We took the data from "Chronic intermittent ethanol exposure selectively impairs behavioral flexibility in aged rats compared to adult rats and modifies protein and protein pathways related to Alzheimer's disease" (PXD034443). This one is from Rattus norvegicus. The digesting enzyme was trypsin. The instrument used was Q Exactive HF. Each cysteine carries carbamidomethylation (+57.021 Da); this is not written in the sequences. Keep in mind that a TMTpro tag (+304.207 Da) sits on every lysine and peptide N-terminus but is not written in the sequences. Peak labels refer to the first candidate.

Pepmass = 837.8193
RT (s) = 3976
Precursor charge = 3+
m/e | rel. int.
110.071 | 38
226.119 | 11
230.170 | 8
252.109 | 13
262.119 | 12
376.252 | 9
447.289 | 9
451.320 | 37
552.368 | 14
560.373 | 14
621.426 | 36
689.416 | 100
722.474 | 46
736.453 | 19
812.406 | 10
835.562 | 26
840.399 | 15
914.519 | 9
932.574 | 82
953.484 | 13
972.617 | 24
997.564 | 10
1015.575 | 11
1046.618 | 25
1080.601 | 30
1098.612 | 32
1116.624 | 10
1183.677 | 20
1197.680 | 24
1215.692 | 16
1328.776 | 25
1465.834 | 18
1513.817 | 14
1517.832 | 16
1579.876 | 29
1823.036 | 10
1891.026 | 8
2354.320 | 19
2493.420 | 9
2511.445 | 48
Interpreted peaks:
451.320	y1 +K
621.426	y3 +GI
736.453	y4 +D
932.574	y6 +PV
1046.618	y7 +N
1183.677	y8 +H
1823.036	y14
376.252	b1 +A
447.289	b2 +A
560.373	b3 +L
689.416	b4 +E
914.519	b6 +PQ
1015.575	b7 +T
1116.624	b8 +T
1215.692	b9 +V
1328.776	b10 +I
1465.834	b11 +H
1579.876	b12 +N
1891.026	b15 +PVD
997.564	b7-H2O
1098.612	b8-H2O
1197.680	b9-H2O
2511.445	prec
226.119	PQ internal
252.109	HN internal
110.071	Imm-H
Candidate sequences:
#1 AALEPQTTVIHNPVDGIK | 99%
Modified residues: only the fixed ones; Elemental formula: C100[13C]14H189N25[15N]4O33; Monoisotopic mass: 2510.4354 Da; Mass error: +0.3 ppm; Explained intensity: 72%; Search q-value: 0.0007; Taxon: Rattus norvegicus; Peptide ends: one end was not made by the enzyme; Stretches of unproven order: P5-Q6, P13-V14, G16-I17